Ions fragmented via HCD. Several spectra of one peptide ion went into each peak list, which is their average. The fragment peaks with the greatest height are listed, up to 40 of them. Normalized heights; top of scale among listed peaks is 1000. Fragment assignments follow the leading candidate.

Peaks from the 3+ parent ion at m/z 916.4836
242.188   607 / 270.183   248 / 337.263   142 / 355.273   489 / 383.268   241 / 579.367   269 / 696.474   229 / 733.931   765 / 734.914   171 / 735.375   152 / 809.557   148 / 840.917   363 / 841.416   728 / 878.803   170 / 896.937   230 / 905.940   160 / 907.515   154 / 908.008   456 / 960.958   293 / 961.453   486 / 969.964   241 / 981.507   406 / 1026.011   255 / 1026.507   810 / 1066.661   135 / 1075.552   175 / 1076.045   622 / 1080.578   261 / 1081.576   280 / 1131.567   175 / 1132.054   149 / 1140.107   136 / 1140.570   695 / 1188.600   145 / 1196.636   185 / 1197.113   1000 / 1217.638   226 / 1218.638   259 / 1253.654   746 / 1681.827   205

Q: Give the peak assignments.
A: 579.367 (y4) | 981.507 (y8) | 1080.578 (y9) | 1217.638 (y10) | 735.375 (y12++) | 1681.827 (y14) | 841.416 (y14++) | 905.940 (y15++) | 969.964 (y16++) | 1026.507 (y17++) | 1076.045 (y18++) | 1140.570 (y19++) | 1197.113 (y20++) | 1253.654 (y21++) | 878.803 (y22+++) | 242.188 (b2) | 355.273 (b3) | 696.474 (b6) | 809.557 (b7) | 1066.661 (b9) | 896.937 (y15-H2O++) | 960.958 (y16-H2O++) | 961.453 (y16-NH3++) | 1131.567 (y19-H2O++) | 1132.054 (y19-NH3++) | 1188.600 (y20-NH3++) | 337.263 (b3-H2O) | 1081.576 (y9 M+1) | 1218.638 (y10 M+1)

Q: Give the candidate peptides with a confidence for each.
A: LKILEVLQEPDN[Deamidated]HHVSAEDLYKR
Assignment confidence: firm, 99%
Other candidates: n/a